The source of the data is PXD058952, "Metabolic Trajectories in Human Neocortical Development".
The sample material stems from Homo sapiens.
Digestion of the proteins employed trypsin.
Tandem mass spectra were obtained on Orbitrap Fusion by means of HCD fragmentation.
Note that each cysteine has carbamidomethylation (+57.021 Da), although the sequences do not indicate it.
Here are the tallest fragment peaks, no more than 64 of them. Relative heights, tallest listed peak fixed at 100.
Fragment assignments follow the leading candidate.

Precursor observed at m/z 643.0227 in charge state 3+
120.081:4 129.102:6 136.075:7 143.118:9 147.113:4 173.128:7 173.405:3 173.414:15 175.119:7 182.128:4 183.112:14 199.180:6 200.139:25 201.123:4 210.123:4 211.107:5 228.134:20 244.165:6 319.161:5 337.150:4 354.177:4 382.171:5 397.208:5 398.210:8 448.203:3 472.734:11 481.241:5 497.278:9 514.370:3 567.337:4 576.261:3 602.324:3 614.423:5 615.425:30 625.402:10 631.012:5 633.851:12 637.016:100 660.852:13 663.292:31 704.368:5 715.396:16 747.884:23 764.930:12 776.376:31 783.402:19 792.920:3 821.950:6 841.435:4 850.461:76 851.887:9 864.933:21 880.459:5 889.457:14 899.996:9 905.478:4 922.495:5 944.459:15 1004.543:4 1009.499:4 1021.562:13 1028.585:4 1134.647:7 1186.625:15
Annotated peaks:
147.11 → y1 +K
319.16 → y3 +GD
448.20 → y4 +E
576.26 → y5 +Q
663.29 → y6 +S
776.38 → y7 +I
889.46 → y8 +I
1186.63 → y11 +PTV
715.40 → y13^2 +TK(me)
764.93 → y14^2 +V
821.95 → y15^2 +N
850.46 → y16^2 +G
900.00 → y17^2 +V
228.13 → b2 +QV
129.10 → y1-18
210.12 → b2-18
211.11 → b2-17
382.17 → b4-17
481.24 → b5-17
922.50 → b9-17
1021.56 → b10-17
1134.65 → b11-17
567.34 → b11-18^2
200.14 → a2
637.02 → p-18^3
173.13 → int(VT-28)
183.11 → int(VT-18)
201.12 → int(VT)
244.17 → int(TK(me))
Top candidate: QVGNVTK(me)PTVIISQEGDK - 0.90
Molecular formula: C83H143N23O29
Bond coverage: 13 of 17
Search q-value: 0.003
Source protein: Fatty acid-binding protein, brain (FABP7, O15540)
Residues: 32-49
Species: Homo sapiens
Neutral mass: 1926.046 Da
Residues whose order the peaks leave open: T6-K7, P8-V10, G16-D17